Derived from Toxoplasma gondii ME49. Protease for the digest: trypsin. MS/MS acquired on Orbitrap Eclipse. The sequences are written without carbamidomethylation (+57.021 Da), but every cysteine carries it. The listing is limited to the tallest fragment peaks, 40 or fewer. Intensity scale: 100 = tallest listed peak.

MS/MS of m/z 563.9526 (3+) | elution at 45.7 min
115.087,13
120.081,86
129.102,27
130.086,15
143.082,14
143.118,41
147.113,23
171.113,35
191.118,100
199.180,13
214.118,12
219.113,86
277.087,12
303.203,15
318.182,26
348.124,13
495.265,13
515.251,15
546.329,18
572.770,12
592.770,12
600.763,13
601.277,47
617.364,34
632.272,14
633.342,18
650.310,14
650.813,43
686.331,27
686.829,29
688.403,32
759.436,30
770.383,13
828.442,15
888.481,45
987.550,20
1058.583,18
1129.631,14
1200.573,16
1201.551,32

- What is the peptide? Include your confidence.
  AAM[+15.9949]EAAAAVEAAAAAEKK (0.99)

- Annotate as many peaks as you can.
  a2 115.087, y1-H2O 129.102, y1-NH3 130.086, b2 143.082, y1 147.113, internal AAA 214.118, internal AM[+15.9949]E 348.124, y5 546.329, y6 617.364, b7 632.272, y7 688.403, y8 759.436, y9 888.481, y10 987.550, y11 1058.583, y12 1129.631

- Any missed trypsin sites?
  Yes, 1: after K17.

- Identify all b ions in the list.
  b2 and b7.